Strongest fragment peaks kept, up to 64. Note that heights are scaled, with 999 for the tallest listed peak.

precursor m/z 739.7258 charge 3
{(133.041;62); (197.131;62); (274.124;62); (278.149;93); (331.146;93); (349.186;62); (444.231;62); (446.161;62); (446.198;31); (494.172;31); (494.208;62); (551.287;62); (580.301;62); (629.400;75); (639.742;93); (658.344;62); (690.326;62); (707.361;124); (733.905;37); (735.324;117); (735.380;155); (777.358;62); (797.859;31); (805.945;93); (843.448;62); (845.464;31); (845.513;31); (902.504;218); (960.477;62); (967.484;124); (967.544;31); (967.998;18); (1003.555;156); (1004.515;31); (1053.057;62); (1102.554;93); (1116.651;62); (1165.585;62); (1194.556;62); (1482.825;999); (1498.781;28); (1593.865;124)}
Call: IGIC(cam)YQPPTAITGSELAAAKR 90%
Molecular formula: C97H161N27O30S
Mass error: -3.0 ppm
Matched intensity: 53%
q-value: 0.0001
Annotated peaks:
629.400,y6
902.504,y9
1003.555,y10
1116.651,y11
1482.825,y15
805.945,y16²⁺
967.484,y18²⁺
444.231,b4
1593.865,y16-NH3
274.124,IC(cam) internal
494.208,GIC(cam)Y internal
133.041,Imm-C(cam)

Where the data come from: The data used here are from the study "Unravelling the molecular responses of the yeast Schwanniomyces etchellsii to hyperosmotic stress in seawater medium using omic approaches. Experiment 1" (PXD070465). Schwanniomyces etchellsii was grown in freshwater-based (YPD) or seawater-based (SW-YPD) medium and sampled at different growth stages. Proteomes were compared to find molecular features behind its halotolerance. Experimental condition: organism: Schwanniomyces etchellsii; strain: CECT 11406; material: yeast cells. Proteolytic enzyme: trypsin. Mass spectrometer used: TripleTOF 6600+.